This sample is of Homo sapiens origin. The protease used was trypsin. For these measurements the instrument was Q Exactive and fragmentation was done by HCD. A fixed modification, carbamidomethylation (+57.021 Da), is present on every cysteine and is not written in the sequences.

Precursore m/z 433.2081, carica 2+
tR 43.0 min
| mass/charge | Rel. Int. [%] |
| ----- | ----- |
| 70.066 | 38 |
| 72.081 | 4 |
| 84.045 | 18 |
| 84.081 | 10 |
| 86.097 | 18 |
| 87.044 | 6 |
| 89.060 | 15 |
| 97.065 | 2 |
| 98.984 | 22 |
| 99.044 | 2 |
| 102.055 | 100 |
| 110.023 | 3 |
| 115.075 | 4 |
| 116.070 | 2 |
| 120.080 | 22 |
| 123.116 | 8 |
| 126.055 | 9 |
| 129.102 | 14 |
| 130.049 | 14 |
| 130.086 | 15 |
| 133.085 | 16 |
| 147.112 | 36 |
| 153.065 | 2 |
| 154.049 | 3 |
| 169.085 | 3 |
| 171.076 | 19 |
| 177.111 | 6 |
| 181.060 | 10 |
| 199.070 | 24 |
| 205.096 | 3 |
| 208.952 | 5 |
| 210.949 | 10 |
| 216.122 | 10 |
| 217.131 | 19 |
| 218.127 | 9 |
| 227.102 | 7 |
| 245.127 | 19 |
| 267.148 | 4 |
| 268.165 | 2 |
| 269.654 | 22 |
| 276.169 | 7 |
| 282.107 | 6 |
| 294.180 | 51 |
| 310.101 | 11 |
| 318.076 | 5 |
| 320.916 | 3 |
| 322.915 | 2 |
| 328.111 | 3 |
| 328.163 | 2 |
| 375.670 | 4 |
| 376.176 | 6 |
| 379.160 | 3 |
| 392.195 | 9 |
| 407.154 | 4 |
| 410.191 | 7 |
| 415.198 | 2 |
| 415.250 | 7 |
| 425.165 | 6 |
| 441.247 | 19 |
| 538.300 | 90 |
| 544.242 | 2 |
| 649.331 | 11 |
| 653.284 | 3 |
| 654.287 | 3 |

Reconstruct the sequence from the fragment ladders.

Precursor m/z 433.2081 at 2+ works out to 864.402 Da neutral mass.

Take water plus a proton (19.018) as the start and read the y series from the C-terminus:
y1 147.112: +128.094 = K
y2 294.180: +147.068 = F
y3 441.247: +147.067 = F
y4 538.300: +97.053 = P
Gap between the last y ion and the whole peptide (MH+): 327.11 = unidentified residues

For the b series, read from the N-terminus and start from a proton (1.007):
b? 199.070: +198.063 = unidentified residues
b? 328.111: +129.041 = E
b? 425.165: +97.054 = P
What is left from the last b ion to MH+ less water: 422.23 = unidentified residues

Putting the steps together: (198.063 Da)EPFFK. This is not a full sequence.

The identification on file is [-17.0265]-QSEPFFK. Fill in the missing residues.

Gap 198.063 -> [-17.0265]-QS (198.064)
Its calculated mass is 864.402 Da, and the precursor gives 864.402.

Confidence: 0.99
Peak annotations: immonium P at 70.066, a1 at 84.045, immonium K-NH3 at 84.081, immonium E at 102.055, immonium F at 120.080, y1-H2O at 129.102, y1-NH3 at 130.086, y1 at 147.112, a2 at 171.076, b2-H2O at 181.060, b2 at 199.070, internal-PF-CO at 217.131, internal-EP at 227.102, internal-PF at 245.127, y4^2 at 269.654, y2-H2O at 276.169, y2 at 294.180, b3-H2O at 310.101, b3 at 328.111, internal-PFF at 392.195, b4-H2O at 407.154, b4 at 425.165, y3 at 441.247, y4 at 538.300, y5-H2O at 649.331